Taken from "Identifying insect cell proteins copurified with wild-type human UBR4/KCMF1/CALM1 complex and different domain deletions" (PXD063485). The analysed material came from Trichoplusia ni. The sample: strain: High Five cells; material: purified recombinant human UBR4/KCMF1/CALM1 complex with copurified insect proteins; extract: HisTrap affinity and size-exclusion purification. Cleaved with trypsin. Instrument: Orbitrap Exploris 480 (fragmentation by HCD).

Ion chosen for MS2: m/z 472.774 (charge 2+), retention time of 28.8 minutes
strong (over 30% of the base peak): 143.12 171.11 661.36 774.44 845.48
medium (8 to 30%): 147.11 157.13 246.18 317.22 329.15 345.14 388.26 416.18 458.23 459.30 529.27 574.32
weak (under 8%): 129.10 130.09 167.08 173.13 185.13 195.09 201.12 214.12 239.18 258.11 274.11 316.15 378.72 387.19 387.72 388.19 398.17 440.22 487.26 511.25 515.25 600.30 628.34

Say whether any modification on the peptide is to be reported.
No, nothing to report.

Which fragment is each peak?
147.11: y1+
246.18: y2+
317.22: y3+
388.26: y4+
459.30: y5+
574.32: y6+
661.36: y7+
774.44: y8+
387.72: y8++
845.48: y9+
171.11: b2+
628.34: b7+
129.10: y1-H2O+
130.09: y1-NH3+
378.72: y8-H2O++
143.12: a2+
157.13: int AL-CO
173.13: int LS-CO
185.13: int AL
201.12: int LS
214.12: int AAA
258.11: int DAA
274.11: int SDA
316.15: int LSD
329.15: int DAAA
345.14: int SDAA
387.19: int ALSD

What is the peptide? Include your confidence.
#1 VALSDAAAVK, 0.99

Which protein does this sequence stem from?
Protein Spindly (LOC113495390, A0A7E5VNI9), residues 151 to 160.

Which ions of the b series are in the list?
b2 and b7.

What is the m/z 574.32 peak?
The signal at m/z 574.32 corresponds to y6+, namely the last 6 residues (DAAAVK), charge 1+.

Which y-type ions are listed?
y1, y2, y3, y4, y5, y6, y7, y8 and y9.